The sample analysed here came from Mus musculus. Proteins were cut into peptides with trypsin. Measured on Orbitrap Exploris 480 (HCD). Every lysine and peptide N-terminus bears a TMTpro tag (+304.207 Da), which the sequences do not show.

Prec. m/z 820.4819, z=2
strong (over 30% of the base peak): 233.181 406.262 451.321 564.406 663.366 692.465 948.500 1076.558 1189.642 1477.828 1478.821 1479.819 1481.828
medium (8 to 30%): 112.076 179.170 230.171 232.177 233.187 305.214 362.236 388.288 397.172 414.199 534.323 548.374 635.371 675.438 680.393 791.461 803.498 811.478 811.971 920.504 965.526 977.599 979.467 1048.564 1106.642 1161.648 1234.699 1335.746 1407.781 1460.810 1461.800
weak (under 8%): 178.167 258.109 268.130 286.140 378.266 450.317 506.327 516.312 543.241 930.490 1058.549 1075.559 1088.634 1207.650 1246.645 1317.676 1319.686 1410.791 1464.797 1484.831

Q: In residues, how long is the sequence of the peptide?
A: A total of 8 residues.

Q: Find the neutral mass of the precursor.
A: 1638.949 Da, where the mass equals 2 times (m/z − 1.00728).

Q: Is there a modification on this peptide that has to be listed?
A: Nope.

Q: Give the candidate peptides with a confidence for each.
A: TQEREQIK (prob. 90%)

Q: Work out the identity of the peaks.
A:
258.109: int. QE
305.214: intact tag
378.266: a(1)
406.262: b(1)
451.321: y(1)
506.327: a(2)
516.312: b(2)-H2O
534.323: b(2)
564.406: y(2)
635.371: a(3)
663.366: b(3)
675.438: y(3)-NH3
692.465: y(3)
803.498: y(4)-H2O
811.478: prec-H2O++
811.971: prec-NH3++
920.504: a(5)
930.490: b(5)-H2O
948.500: b(5)
977.599: y(5)
1048.564: a(6)
1058.549: b(6)-H2O
1076.558: b(6)
1088.634: y(6)-H2O
1106.642: y(6)
1161.648: a(7)
1189.642: b(7)
1234.699: y(7)